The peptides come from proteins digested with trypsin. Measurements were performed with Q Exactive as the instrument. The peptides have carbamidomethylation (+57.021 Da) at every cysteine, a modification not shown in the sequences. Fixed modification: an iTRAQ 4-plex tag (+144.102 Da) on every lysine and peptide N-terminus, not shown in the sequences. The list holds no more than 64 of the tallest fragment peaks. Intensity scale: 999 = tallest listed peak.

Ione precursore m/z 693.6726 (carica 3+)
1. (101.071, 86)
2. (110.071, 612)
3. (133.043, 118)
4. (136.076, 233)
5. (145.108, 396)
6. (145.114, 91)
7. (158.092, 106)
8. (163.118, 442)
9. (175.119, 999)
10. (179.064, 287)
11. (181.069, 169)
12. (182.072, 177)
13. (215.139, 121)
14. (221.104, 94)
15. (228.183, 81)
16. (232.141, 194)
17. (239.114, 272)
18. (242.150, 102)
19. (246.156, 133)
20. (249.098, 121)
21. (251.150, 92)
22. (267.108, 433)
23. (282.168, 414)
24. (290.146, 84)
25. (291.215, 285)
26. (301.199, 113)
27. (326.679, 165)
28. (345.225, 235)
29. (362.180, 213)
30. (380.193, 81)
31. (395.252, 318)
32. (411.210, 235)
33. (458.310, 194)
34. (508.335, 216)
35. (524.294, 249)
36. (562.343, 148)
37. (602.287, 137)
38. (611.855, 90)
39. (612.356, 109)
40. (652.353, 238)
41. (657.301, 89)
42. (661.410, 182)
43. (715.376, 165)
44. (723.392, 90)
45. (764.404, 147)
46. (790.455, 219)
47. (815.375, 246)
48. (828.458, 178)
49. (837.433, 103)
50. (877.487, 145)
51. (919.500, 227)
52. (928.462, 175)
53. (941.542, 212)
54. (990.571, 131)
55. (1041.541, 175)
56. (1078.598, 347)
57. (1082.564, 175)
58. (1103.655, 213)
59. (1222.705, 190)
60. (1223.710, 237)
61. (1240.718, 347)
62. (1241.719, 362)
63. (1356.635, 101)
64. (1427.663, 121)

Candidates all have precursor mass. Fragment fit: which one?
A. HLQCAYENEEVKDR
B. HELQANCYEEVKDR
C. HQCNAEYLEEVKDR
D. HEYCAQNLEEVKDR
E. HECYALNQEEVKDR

Option: B; peptide: HELQANCYEEVKDR.

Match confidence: probable, 90%
Interpreted peaks: 101.071 (immonium Q), 110.071 (immonium H), 133.043 (immonium C(cam)), 136.076 (immonium Y), 145.108 (intact tag), 158.092 (y1-NH3), 175.119 (y1), 282.168 (b1), 290.146 (y2), 326.679 (b4(2+)), 411.210 (b2), 524.294 (b3), 562.343 (y3), 652.353 (b4), 661.410 (y4), 723.392 (b5), 790.455 (y5), 837.433 (b6), 919.500 (y6), 1082.564 (y7), 1356.635 (y9), 1427.663 (y10)